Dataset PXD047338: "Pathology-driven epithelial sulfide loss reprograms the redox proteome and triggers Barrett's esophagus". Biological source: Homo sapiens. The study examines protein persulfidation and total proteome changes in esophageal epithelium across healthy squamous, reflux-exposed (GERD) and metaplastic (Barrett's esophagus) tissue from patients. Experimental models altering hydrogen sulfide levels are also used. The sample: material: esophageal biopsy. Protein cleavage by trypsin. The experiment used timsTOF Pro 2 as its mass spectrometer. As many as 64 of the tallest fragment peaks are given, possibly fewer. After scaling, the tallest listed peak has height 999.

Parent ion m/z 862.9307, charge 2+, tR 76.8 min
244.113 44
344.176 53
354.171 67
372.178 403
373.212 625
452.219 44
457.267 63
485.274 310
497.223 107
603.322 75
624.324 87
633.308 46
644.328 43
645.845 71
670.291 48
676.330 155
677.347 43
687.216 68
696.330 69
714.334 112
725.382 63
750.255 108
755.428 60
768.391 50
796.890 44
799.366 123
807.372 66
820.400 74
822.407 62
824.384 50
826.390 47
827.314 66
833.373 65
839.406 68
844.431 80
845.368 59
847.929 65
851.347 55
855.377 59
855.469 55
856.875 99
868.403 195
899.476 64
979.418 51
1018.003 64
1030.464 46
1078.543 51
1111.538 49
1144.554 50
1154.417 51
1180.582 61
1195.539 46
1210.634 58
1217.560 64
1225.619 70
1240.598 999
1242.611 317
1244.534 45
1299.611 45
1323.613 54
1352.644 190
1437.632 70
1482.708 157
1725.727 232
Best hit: LEELPEDDANLLPEK [0.90]
Mods: none
Formula: C75H121N17O29
Intensity explained: 38%
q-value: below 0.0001
From protein: Transmembrane protein 79 (TMEM79, Q9BSE2)
Species: Homo sapiens
Residues whose order the peaks leave open: L1-E2, P5-D7, D8-L12, P13-K15
Explained peaks:
m/z 1240.598: y11
m/z 373.212: y3
m/z 372.178: b3
m/z 1352.644: b12
m/z 1482.708: y13
m/z 354.171: b3-18
m/z 899.476: y8
m/z 344.176: a3
m/z 826.390: b7
m/z 677.347: y12(2+)